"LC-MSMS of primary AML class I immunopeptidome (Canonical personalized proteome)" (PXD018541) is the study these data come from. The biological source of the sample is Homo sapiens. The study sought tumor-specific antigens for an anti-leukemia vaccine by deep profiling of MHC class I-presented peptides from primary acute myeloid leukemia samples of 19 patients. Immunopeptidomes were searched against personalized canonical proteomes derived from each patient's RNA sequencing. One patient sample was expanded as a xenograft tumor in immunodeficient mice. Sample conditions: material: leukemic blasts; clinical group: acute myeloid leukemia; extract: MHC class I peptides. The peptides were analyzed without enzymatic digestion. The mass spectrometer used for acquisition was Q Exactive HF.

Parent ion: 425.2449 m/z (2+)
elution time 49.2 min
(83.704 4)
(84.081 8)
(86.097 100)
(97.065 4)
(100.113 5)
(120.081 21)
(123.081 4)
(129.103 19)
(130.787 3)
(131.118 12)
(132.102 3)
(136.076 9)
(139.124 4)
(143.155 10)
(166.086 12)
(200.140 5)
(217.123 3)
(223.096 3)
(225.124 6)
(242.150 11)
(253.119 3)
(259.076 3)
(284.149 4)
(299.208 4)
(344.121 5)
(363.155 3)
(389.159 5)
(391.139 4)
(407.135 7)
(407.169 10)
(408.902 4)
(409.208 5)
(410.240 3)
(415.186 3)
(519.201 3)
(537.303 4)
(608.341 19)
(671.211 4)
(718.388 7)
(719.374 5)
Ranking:
#1 IQAKVGSF | 99%
PTMs: none | Elemental formula: C39H64N10O11 | Calculated mass: 848.4756 Da | Error: -0.4 ppm | Matched intensity: 59% | From protein: Caspase-2 (CASP2, P42575) | Protein positions: 74-81 | Taxon: Homo sapiens | Observed mass: 848.475 Da
Annotation:
m/z 86.097: immonium L/I
m/z 120.081: immonium F
m/z 608.341: y6
m/z 166.086: y1
m/z 242.150: b2
m/z 84.081: immonium K-NH3
m/z 718.388: y7-H2O
m/z 225.124: b2-NH3
m/z 200.140: int. AK
m/z 409.208: y4
m/z 719.374: y7-NH3
m/z 299.208: int. AKV
m/z 537.303: y5
m/z 253.119: y2